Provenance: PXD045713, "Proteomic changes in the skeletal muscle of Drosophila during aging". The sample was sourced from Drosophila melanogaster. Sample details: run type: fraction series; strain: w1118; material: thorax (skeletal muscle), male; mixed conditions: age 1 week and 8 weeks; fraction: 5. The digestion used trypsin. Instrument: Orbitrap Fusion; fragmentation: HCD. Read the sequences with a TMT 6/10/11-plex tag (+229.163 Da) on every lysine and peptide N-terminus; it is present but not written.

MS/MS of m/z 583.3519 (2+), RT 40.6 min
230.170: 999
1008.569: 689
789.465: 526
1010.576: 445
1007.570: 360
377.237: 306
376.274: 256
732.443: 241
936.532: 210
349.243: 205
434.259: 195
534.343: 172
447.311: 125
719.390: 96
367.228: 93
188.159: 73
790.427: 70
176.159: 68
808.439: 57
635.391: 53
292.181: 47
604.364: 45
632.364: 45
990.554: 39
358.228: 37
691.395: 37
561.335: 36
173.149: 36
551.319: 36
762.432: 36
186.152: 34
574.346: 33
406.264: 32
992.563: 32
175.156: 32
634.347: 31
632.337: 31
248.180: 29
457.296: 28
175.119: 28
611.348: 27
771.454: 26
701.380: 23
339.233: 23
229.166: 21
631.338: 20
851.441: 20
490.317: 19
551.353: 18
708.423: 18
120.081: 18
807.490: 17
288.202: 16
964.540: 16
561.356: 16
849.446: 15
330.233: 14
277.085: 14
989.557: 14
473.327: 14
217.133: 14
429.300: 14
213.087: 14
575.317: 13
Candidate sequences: {"FGPTSAK": "99%"}
Mods: only the fixed ones
Chemical formula: C48[13C]8H90N10[15N]2O14
Theoretical neutral mass: 1164.6909 Da
Intensity explained: 56%
Backbone bonds with an ion: 6 of 6
Source protein: RE04047p (Q9VXA9, Q9VXA9)
Protein positions: 253-259
Observed mass: 1164.689 Da
Stretches of unproven order: none
Peak assignments:
120.081 → imm F
230.170 → cleaved tag
349.243 → a1
376.274 → y1
377.237 → b1
406.264 → a2
429.300 → y2-H2O
434.259 → b2
447.311 → y2
534.343 → y3
574.346 → precursor-H2O++
604.364 → a4
632.364 → b4
635.391 → y4
691.395 → a5
701.380 → b5-H2O
719.390 → b5
732.443 → y5
762.432 → a6
771.454 → y6-H2O
789.465 → y6
790.427 → b6